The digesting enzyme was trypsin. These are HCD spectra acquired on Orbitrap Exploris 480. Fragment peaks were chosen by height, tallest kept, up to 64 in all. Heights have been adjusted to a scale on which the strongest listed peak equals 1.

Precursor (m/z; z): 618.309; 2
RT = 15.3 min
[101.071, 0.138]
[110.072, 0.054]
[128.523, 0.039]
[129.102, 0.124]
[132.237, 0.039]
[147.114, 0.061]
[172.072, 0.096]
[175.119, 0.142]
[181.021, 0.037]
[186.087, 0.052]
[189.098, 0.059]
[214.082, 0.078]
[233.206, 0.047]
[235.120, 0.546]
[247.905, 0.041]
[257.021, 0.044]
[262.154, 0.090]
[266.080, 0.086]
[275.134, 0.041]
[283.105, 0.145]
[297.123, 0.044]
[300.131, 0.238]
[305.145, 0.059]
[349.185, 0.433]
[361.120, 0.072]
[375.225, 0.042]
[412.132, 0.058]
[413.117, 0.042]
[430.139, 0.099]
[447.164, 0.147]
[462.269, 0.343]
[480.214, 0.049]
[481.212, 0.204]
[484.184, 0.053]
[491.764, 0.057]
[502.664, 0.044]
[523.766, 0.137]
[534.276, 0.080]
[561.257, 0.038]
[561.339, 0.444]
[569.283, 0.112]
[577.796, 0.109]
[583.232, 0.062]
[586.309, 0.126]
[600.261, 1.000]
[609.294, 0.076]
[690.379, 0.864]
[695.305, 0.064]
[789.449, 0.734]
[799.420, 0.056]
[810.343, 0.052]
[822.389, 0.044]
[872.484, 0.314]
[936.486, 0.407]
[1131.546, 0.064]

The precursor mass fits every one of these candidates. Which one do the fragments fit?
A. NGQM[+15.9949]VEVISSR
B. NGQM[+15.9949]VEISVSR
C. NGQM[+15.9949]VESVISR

A
Matching the b and y ions to the spectrum gives 11 for A, 9 for B and 9 for C.

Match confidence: 99%
Annotation: 690.379 (y6) | 789.449 (y7) | 561.339 (y5) | 349.185 (y3) | 936.486 (y8) | 462.269 (y4) | 872.484 (y8-CH4SO) | 300.131 (b3) | 447.164 (b4) | 283.105 (b3-NH3) | 175.119 (y1) | 101.071 (immonium Q) | 523.766 (y9-H2O(2+)) | 586.309 (parent-CH4SO(2+)) | 430.139 (b4-NH3) | 172.072 (b2) | 262.154 (y2) | 186.087 (int. GQ)